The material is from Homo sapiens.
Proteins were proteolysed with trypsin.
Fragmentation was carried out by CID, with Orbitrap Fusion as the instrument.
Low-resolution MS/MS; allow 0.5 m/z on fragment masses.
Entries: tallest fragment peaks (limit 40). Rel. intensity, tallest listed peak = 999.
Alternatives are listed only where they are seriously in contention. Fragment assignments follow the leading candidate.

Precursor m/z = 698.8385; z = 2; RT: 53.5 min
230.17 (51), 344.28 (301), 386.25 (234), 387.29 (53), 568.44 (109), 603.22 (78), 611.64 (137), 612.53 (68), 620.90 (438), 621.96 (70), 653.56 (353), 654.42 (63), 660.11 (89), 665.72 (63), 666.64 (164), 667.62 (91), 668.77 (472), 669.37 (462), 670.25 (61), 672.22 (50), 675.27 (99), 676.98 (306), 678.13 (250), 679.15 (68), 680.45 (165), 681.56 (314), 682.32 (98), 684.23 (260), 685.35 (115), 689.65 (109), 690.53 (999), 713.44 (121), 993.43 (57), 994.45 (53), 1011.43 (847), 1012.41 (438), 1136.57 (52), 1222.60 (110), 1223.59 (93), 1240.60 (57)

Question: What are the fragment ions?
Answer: 684.23 y5; 1011.43 y8 +PTE; 386.25 b1 +(tmt)-R; 713.44 b4 +PTE; 568.44 b7(2+) +C(cam)MM; 1222.60 b8 +S; 993.43 y8-H2O; 689.65 precursor-H2O(2+); 387.29 b1 isotope; 685.35 y5 isotope; 1012.41 y8 isotope; 1223.59 b8 isotope

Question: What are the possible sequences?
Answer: (tmt)-RPTEC(cam)MMSR
Confidence in the match: 95%
Not ruled out: none

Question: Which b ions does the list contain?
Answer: b1, b4, b7 and b8.

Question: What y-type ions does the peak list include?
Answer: y5 and y8.

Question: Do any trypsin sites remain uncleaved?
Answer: No missed cleavages.